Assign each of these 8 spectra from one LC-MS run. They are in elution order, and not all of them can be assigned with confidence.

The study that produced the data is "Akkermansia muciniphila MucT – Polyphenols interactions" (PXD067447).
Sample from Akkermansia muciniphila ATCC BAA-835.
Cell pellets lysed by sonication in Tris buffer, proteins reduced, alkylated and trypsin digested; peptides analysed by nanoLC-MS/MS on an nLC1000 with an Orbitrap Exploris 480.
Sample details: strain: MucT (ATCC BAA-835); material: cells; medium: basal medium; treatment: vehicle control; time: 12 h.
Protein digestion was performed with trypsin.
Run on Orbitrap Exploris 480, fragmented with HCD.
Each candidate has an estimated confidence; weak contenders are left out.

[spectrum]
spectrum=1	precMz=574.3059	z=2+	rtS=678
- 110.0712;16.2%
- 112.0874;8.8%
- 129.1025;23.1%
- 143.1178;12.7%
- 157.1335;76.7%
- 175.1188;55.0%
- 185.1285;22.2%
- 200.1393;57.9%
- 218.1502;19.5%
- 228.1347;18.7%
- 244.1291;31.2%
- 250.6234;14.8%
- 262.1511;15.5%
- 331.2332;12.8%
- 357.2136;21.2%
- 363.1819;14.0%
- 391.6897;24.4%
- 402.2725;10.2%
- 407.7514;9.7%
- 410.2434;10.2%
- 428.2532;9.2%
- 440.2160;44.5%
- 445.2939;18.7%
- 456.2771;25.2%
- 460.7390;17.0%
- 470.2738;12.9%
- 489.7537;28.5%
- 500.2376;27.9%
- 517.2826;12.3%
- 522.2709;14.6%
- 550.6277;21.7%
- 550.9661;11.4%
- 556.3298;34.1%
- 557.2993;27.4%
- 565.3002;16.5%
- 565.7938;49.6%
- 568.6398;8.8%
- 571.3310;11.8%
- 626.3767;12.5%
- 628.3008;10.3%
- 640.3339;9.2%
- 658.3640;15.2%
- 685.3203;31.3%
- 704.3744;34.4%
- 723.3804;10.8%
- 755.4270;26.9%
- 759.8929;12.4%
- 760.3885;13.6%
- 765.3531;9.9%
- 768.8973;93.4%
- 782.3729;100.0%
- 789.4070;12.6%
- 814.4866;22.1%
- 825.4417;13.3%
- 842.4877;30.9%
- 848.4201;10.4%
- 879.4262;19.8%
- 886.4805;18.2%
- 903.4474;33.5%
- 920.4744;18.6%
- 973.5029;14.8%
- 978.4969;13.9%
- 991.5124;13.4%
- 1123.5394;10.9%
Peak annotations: 175.1188 y1 +R | 920.4744 y8 | 460.7390 y8^2 | 517.2826 y9^2 +I | 228.1347 b2 +NI | 571.3310 y5-17 | 789.4070 y7-17 | 903.4474 y8-17 | 200.1393 a2 | 565.3002 parent-18^2 | 565.7938 parent-17^2 | 112.0874 R-17 immonium
Putative peptide: NINSMSAVRR [45%]; NLNSMSAVRR [45%]
The I/L forms fit the peaks equally well.
Probable co-eluting peptide: ALEKRPFPPGQHGMR, 3+, precursor 574.31. Ions: 185.1285 b2 | 363.1819 y3 | 500.2376 y4 | 628.3008 y5 | 685.3203 y6 | 782.3729 y7 | 842.4877 b7 | 879.4262 y8

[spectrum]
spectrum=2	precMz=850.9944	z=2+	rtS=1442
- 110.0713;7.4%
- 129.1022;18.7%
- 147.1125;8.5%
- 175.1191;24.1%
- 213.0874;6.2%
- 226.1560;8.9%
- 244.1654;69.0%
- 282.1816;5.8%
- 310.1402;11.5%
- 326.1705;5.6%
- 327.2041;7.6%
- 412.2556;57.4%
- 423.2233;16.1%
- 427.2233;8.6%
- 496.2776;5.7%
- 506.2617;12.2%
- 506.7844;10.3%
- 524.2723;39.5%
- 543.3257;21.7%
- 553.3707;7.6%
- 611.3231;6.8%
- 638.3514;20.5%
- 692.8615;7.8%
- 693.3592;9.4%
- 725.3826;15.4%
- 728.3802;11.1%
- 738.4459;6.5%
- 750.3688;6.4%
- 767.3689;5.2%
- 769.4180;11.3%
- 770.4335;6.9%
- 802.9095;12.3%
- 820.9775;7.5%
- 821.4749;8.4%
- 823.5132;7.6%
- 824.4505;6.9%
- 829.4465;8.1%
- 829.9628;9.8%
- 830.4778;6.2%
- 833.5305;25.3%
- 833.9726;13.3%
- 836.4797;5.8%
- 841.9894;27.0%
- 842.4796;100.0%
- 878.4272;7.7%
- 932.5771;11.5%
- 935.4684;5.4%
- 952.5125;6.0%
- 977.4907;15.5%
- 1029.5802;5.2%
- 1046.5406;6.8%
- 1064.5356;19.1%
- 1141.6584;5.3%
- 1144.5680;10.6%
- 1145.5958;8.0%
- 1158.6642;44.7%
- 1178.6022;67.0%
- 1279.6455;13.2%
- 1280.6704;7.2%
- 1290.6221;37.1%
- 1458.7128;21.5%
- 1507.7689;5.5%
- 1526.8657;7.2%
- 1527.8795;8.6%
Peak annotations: 175.1191 y1 +R | 932.5771 y7 | 1158.6642 y9 +PE | 543.3257 b5 | 769.4180 b7 +PE | 1029.5802 b9 +LF | 1526.8657 b13 | 1141.6584 y9-17 | 282.1816 b3-18 | 506.7844 b9-17^2 | 841.9894 parent-18^2 | 842.4796 parent-17^2 | 1527.8795 b13+i
Putative peptide: VSLSRPELFKQQLR [90%]
Monoisotopic mass: 1699.9733 Da; Precursor mass error: +0.5 ppm; Share of listed intensity explained: 28%

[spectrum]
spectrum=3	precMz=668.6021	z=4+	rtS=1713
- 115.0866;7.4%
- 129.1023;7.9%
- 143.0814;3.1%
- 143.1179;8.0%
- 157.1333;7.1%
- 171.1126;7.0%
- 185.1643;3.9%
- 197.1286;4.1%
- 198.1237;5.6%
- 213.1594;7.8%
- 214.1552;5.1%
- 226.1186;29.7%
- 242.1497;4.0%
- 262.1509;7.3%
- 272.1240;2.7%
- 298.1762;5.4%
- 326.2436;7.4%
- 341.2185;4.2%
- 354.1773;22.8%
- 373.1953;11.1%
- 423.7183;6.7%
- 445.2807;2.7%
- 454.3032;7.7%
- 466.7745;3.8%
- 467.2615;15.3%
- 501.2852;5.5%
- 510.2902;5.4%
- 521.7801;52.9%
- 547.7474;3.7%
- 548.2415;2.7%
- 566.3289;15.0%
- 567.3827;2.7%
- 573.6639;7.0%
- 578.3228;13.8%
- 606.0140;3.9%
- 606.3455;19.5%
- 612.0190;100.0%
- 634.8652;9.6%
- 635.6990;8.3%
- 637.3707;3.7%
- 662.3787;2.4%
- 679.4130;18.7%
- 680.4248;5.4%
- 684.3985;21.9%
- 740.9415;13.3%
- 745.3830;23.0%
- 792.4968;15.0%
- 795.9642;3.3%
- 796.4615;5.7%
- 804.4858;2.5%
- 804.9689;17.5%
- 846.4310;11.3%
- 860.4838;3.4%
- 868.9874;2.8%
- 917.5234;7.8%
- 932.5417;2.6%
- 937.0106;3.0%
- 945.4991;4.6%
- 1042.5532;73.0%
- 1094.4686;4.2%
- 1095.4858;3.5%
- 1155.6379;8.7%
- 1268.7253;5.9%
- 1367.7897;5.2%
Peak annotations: 937.0106 y16^2 | 143.0814 b2 +AA | 272.1240 b3 +E | 1042.5532 y18-18^2 | 115.0866 a2
Putative peptide: AAEALNTQQSLTNKLAEKLTDQQR [60%]

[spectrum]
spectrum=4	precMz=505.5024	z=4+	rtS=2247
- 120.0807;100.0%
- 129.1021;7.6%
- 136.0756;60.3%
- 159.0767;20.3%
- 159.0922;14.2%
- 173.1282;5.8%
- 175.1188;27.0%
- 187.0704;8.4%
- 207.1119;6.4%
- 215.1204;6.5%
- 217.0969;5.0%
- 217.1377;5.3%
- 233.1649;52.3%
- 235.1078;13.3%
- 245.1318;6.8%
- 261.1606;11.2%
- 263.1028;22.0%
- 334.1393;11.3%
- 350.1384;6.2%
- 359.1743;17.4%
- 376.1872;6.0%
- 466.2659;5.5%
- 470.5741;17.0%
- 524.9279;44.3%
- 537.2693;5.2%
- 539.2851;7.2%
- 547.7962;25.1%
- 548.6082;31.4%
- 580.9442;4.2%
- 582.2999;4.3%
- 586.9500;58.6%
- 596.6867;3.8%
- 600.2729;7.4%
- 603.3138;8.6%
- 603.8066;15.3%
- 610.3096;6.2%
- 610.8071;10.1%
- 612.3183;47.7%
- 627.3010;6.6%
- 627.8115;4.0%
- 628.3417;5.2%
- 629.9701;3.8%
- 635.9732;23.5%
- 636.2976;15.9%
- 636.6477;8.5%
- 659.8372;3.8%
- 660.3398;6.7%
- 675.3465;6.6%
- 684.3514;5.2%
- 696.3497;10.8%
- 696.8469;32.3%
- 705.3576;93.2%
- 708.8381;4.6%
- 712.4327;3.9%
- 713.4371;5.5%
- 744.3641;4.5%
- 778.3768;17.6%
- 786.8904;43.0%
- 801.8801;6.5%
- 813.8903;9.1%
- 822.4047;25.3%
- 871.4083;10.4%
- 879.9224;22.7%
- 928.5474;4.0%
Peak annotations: 175.1188 y1 +R | 466.2659 y7^2 | 547.7962 y8^2 +Y | 612.3183 y9^2 +E | 705.3576 y10^2 +W | 470.5741 y10^3 | 786.8904 y11^2 +Y | 524.9279 y11^3 | 822.4047 y12^2 +A | 548.6082 y12^3 | 879.9224 y13^2 +D | 586.9500 y13^3 | 635.9732 y14^3 +F | 261.1606 b2 +LF | 376.1872 b3 +D | 539.2851 y8-17^2 | 603.3138 y9-18^2 | 603.8066 y9-17^2 | 696.3497 y10-18^2 | 696.8469 y10-17^2 | 778.3768 y11-17^2 | 813.8903 y12-17^2 | 871.4083 y13-17^2 | 233.1649 a2 | 159.0767 internal DA-28 | 187.0704 internal DA | 207.1119 internal AY-28 | 235.1078 internal AY | 263.1028 internal FD | 334.1393 internal FDA | 120.0807 F immonium | 136.0756 Y immonium | 159.0922 W immonium
Putative peptide: LFDAYWEYFRPARER [99%]
Monoisotopic mass: 2017.9799 Da; Precursor mass error: +0.3 ppm; Share of listed intensity explained: 82%

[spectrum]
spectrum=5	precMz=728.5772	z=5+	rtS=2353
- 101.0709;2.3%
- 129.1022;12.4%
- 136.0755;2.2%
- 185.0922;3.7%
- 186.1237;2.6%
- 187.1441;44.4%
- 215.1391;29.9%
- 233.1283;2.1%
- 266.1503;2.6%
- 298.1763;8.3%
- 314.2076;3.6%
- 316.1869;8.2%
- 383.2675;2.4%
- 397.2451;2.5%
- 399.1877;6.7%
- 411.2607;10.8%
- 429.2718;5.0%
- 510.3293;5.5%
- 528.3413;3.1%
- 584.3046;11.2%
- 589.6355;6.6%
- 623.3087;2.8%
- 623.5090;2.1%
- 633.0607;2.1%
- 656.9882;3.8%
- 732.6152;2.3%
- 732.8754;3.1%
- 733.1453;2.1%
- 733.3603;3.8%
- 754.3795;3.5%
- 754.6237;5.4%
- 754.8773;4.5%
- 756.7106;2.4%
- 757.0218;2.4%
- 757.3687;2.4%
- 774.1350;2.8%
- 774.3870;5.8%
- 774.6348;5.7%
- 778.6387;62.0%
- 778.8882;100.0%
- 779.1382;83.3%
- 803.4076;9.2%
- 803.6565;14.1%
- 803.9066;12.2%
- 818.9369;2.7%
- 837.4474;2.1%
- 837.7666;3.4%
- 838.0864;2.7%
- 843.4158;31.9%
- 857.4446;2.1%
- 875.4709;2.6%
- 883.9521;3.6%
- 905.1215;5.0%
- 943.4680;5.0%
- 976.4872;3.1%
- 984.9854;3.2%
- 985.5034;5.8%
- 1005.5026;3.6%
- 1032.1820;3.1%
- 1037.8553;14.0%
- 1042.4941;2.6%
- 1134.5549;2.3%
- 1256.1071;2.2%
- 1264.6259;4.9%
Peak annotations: 266.1503 y4^2 | 883.9521 y14^2 | 589.6355 y14^3 | 984.9854 y16^2 +SD | 656.9882 y16^3 | 1042.4941 y17^2 +D | 1134.5549 y19^2 +AL | 756.7106 y19^3 | 1264.6259 y21^2 +PY | 843.4158 y21^3 | 905.1215 y23^3 +GK | 943.4680 y24^3 +D | 976.4872 y25^3 +V | 1005.5026 y26^3 +S | 1037.8553 y27^3 +P | 215.1391 b2 +TL | 316.1869 b3 +T | 429.2718 b4 +L | 528.3413 b5 +V | 1256.1071 y21-17^2 | 298.1763 b3-18 | 411.2607 b4-18 | 510.3293 b5-18 | 187.1441 a2 | 314.2076 internal TLV | 397.2451 internal LVPS | 399.1877 internal PSVD | 584.3046 internal PSVDGK | 136.0755 Y immonium
Putative peptide: TLTLVPSVDGKPYALDSDGNCWRVYPFIERAR [90%]
Monoisotopic mass: 3637.8351 Da; Precursor mass error: +4.0 ppm; Share of listed intensity explained: 38%

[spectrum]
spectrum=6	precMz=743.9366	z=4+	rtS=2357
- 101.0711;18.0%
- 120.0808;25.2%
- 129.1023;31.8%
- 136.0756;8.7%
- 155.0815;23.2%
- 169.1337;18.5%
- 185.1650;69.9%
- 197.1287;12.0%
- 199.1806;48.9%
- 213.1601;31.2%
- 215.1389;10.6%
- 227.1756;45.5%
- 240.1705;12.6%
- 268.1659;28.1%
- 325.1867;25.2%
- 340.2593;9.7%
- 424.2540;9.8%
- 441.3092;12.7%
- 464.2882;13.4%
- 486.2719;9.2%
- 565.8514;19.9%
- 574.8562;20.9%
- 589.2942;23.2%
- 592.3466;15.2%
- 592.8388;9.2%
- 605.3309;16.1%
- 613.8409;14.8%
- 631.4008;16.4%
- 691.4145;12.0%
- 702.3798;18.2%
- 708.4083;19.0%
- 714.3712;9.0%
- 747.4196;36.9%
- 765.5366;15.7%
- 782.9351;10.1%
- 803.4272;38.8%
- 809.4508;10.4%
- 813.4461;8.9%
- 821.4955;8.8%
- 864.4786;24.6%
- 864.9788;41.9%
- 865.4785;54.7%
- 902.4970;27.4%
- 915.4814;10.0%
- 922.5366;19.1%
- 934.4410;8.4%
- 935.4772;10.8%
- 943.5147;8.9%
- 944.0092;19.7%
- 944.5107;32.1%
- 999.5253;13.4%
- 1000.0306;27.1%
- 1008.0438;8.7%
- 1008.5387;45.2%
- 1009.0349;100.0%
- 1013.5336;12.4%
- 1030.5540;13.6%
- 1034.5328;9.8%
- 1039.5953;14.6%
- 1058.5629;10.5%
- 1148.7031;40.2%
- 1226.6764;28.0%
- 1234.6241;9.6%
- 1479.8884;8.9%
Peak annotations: 589.2942 y5 | 702.3798 y6 +I | 803.4272 y7 +T | 902.4970 y8 +V | 1030.5540 y9 +Q | 1226.6764 y11 +PV | 613.8409 y11^2 | 747.4196 y14^2 +PGL | 782.9351 y15^2 +A | 227.1756 b2 +II | 340.2593 b3 +I | 441.3092 b4 +T | 1148.7031 b11 | 574.8562 b11^2 | 631.4008 b12^2 +I | 1479.8884 b14 +FA | 1013.5336 y9-17 | 605.3309 y11-17^2 | 565.8514 b11-18^2 | 199.1806 a2 | 268.1659 internal VPA | 325.1867 internal PVQ | 424.2540 internal PVQV | 464.2882 internal PGLPV | 592.3466 internal PGLPVQ | 101.0711 Q immonium | 120.0808 F immonium
Putative peptide: IIITPKVPASQIFAPGLPVQVTIKDQQA [99%]
Monoisotopic mass: 2971.7110 Da; Precursor mass error: +2.1 ppm; Share of listed intensity explained: 43%

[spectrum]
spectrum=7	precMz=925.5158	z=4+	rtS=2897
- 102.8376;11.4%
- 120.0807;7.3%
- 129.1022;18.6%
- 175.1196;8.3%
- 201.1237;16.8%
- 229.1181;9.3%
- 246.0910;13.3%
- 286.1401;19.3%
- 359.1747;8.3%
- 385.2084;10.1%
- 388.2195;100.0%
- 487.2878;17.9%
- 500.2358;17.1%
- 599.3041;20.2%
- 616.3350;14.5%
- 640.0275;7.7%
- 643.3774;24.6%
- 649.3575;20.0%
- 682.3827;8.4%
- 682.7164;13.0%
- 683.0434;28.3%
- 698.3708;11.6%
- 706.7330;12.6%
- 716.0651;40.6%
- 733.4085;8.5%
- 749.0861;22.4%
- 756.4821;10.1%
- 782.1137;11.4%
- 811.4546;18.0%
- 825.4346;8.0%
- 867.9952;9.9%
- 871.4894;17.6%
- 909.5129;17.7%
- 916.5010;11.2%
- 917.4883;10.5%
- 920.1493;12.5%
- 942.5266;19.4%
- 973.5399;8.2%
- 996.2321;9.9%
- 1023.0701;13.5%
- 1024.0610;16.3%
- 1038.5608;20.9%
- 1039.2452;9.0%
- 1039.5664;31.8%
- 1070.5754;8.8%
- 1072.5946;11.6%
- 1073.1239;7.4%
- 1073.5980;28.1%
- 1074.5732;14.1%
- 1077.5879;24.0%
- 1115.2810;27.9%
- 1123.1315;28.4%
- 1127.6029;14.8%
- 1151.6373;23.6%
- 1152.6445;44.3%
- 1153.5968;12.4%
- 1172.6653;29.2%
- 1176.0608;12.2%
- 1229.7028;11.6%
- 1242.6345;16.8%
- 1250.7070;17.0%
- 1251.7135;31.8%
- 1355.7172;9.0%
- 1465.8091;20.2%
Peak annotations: 388.2195 y4 | 487.2878 y5 +V | 643.3774 y7 +GV | 871.4894 y9 +DL | 942.5266 y10 +A | 1070.5754 y12 +GA | 1127.6029 y13 +G | 1242.6345 y14 +D | 1355.7172 y15 +I | 201.1237 b2 +LS | 1024.0610 b18^2 | 683.0434 b18^3 | 1073.5980 b19^2 +V | 716.0651 b19^3 | 1123.1315 b20^2 +V | 749.0861 b20^3 | 1172.6653 b21^2 +V | 782.1137 b21^3 | 1038.5608 b30^3 | 129.1022 y1-18 | 229.1181 internal ID | 286.1401 internal IDG | 385.2084 internal VIDG | 120.0807 F immonium
Putative peptide: LSPPNLKTRVSQVIHDFNVVVIDGGAADLGVVPGSK [90%]
Monoisotopic mass: 3698.0155 Da; Precursor mass error: +5.0 ppm; Share of listed intensity explained: 47%

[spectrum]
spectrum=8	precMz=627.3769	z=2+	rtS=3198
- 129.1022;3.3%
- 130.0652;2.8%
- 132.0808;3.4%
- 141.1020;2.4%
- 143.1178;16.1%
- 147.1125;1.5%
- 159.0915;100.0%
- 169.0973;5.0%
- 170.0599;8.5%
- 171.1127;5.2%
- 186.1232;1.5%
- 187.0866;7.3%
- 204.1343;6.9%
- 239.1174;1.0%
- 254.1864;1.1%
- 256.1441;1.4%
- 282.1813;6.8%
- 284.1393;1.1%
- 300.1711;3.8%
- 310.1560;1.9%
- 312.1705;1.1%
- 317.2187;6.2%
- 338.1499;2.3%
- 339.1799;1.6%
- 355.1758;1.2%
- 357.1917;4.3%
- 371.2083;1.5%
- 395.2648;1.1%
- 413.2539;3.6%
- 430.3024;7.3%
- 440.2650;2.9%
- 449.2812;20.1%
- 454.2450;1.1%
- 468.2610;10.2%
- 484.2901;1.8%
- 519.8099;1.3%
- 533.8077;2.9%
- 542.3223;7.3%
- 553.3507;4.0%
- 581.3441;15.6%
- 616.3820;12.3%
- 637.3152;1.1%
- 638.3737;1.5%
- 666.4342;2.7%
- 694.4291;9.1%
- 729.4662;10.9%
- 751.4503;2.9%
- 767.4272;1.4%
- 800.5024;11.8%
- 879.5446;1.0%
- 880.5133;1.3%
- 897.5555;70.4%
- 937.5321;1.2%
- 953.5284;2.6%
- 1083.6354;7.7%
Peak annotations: 147.1125 y1 +K | 204.1343 y2 +G | 317.2187 y3 +L | 430.3024 y4 +L | 616.3820 y5 +W | 729.4662 y6 +I | 800.5024 y7 +A | 897.5555 y8 +P | 449.2812 y8^2 | 1083.6354 y9 +W | 542.3223 y9^2 | 171.1127 b2 +GI | 357.1917 b3 +W | 454.2450 b4 +P | 937.5321 b8 | 129.1022 y1-18 | 186.1232 y2-18 | 533.8077 y9-17^2 | 339.1799 b3-18 | 143.1178 a2 | 141.1020 internal PA-28 | 169.0973 internal PA | 256.1441 internal WP-28 | 282.1813 internal PAI | 284.1393 internal WP | 300.1711 internal IW | 355.1758 internal WPA | 371.2083 internal AIW | 413.2539 internal IWL | 468.2610 internal IWPA | 484.2901 internal AIWL | 581.3441 internal PAIWL | 694.4291 internal PAIWLL | 159.0915 W immonium
Putative peptide: GIWPAIWLLGK [99%]
Monoisotopic mass: 1252.7332 Da; Precursor mass error: +4.8 ppm; Share of listed intensity explained: 87%